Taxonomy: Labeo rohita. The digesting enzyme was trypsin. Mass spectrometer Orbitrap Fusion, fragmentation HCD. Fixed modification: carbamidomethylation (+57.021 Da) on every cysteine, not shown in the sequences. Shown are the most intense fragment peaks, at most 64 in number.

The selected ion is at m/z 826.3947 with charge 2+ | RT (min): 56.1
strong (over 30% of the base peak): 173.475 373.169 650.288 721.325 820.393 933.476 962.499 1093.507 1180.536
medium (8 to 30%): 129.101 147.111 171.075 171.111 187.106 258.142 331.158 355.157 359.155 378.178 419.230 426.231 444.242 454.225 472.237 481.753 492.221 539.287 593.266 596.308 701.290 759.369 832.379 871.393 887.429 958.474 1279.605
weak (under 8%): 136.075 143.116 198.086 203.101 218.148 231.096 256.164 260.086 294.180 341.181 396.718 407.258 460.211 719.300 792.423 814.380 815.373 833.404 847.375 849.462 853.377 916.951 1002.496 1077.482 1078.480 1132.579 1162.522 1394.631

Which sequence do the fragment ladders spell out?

In neutral form, the 2+ precursor at m/z 826.3947 has a mass of 1650.775 Da.

The y series goes from the C-terminus, and its starting value is water plus a proton (19.018):
y1 147.111: +128.093 = K
y2 218.148: +71.037 = A
y3 378.178: +160.030 = C(+57.02)
y4 492.221: +114.043 = N
y5 593.266: +101.045 = T
y6 650.288: +57.022 = G
y7 721.325: +71.037 = A
y8 820.393: +99.068 = V
y9 933.476: +113.083 = L/I
y10 1093.507: +160.031 = C(+57.02)
y11 1180.536: +87.029 = S
y12 1279.605: +99.069 = V
y13 1394.631: +115.026 = D
Gap from the last y ion to MH+: 257.15 = a gap (could be E + K, or R + T, in either order)

The b series goes from the N-terminus, and its starting value is a proton (1.007):
b2 171.111: +170.104 = a gap (could be A + V, or G + L/I, in either order)
b3 258.142: +87.031 = S
b4 373.169: +115.027 = D
b5 472.237: +99.068 = V
b7 719.300: +247.063 = a gap (could be C(+57.02) + S, in either order)
b8 832.379: +113.079 = L/I

Result: [170.104 Da]SDVSCLVAGTNCAK, incomplete where a mass is shown. L stands for leucine or isoleucine, which have the same mass.

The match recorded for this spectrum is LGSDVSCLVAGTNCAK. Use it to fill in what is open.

Gap 170.104 -> LG (170.106)
Peptide mass: 1650.771 Da (calculated).

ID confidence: 0.99
Fragment assignments: [(147.111, "y_1"), (218.148, "y_2"), (378.178, "y_3"), (492.221, "y_4"), (593.266, "y_5"), (650.288, "y_6"), (721.325, "y_7"), (820.393, "y_8"), (933.476, "y_9"), (1093.507, "y_10"), (1180.536, "y_11"), (1279.605, "y_12"), (1394.631, "y_13"), (171.111, "b_2"), (258.142, "b_3"), (373.169, "b_4"), (472.237, "b_5"), (719.300, "b_7"), (832.379, "b_8"), (129.101, "y_1-H2O"), (1162.522, "y_11-H2O"), (355.157, "b_4-H2O"), (454.225, "b_5-H2O"), (701.290, "b_7-H2O"), (143.116, "a_2"), (444.242, "a_5"), (187.106, "internal-VS"), (260.086, "internal-GSD"), (359.155, "internal-GSDV")]